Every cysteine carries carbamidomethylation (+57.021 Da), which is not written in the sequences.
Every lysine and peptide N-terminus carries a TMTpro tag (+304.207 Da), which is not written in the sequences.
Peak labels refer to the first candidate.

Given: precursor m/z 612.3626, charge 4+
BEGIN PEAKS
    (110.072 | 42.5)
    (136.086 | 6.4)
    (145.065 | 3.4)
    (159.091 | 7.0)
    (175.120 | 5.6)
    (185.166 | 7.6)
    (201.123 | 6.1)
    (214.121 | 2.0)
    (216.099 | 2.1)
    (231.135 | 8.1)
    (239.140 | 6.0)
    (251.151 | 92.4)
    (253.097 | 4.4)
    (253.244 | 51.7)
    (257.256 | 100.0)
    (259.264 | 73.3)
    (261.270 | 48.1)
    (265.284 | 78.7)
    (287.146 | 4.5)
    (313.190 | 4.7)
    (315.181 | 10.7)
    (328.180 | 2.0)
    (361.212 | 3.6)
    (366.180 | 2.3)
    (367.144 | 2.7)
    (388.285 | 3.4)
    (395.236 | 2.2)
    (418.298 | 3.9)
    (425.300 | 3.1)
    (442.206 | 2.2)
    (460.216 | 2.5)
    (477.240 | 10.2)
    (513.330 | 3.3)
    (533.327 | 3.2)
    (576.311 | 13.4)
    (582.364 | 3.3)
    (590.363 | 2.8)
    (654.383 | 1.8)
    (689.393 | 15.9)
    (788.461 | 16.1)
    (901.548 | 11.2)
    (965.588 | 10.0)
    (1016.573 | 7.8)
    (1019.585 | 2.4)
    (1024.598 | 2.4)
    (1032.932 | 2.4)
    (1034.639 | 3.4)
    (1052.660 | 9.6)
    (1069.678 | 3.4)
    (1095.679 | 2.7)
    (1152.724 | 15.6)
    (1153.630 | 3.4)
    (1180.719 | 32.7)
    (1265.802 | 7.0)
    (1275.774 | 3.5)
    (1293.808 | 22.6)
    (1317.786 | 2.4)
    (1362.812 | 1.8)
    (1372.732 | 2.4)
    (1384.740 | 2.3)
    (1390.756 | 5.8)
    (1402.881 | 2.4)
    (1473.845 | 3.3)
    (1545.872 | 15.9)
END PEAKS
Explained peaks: {"175.12": "y1", "477.24": "y5", "576.31": "y6", "689.39": "y7", "788.46": "y8", "901.55": "y9", "1016.57": "y10", "1153.63": "y11", "418.30": "b1", "533.33": "b2", "1052.66": "b4", "1180.72": "b5", "1293.81": "b6", "1545.87": "b8", "460.22": "y5-NH3", "1034.64": "b4-H2O", "1152.72": "a5", "1265.80": "a6", "366.18": "internal IHD", "110.07": "imm(H)"}
Interpretation: LDKSQIHDIVLVGGSTR (99%)
PTMs: only the fixed ones | Molecular formula: C95[13C]14H186N26[15N]4O32 | Precursor error: +0.5 ppm | Share of listed intensity explained: 29%

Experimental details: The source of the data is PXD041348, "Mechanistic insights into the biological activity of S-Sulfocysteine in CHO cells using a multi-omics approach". Taxon: Cricetulus griseus. Experimental condition: run type: fraction series; strain: CHO-K1 GS; material: cells; extract: tryptic peptides, high pH reversed-phase fraction; fraction: fraction 4. The sample was digested using trypsin. Measurements were performed with timsTOF Pro as the instrument.